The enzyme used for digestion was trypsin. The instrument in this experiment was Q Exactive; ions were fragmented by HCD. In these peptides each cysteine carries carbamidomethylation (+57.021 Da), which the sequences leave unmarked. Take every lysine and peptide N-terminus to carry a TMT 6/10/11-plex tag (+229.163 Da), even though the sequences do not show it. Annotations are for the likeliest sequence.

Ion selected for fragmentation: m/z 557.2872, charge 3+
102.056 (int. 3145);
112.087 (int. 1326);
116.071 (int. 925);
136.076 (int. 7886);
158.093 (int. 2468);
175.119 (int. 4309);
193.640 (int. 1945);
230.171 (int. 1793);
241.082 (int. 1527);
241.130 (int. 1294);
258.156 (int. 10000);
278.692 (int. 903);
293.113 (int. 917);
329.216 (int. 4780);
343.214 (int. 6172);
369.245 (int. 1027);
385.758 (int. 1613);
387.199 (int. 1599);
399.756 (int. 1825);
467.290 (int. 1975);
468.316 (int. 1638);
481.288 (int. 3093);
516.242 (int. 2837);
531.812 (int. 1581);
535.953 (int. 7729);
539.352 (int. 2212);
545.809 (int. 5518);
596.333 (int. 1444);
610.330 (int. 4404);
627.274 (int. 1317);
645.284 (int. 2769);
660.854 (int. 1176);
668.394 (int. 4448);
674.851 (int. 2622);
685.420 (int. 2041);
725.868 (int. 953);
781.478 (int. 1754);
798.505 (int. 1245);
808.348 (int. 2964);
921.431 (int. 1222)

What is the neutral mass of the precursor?
1668.840 Da, obtained as 3 × (m/z − 1.00728).

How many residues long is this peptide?
The peptide has 11 residues.

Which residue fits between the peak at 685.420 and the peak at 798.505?
The gap is 113.085, which matches leucine or isoleucine (L/I), residue mass 113.084.

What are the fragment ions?
* 102.056 = Imm-E
* 112.087 = Imm-R-NH3
* 136.076 = Imm-Y
* 158.093 = y1-NH3+
* 175.119 = y1+
* 193.640 = b1++
* 230.171 = whole tag
* 258.156 = y2-CH4SO+
* 278.692 = b3++
* 293.113 = int. YE
* 343.214 = b4++
* 387.199 = y3-CH4SO+
* 399.756 = b5++
* 468.316 = b2-NH3+
* 481.288 = b6++
* 516.242 = y4-CH4SO+
* 535.953 = precursor-CH4SO+++
* 539.352 = b3-NH3+
* 545.809 = b7++
* 610.330 = b8++
* 645.284 = y5-CH4SO+
* 668.394 = b4-NH3+
* 674.851 = b9++
* 685.420 = b4+
* 781.478 = b5-NH3+
* 798.505 = b5+
* 808.348 = y6-CH4SO+
* 921.431 = y7-CH4SO+

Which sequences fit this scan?
RVAELYEEEM[Oxidation]R (0.99)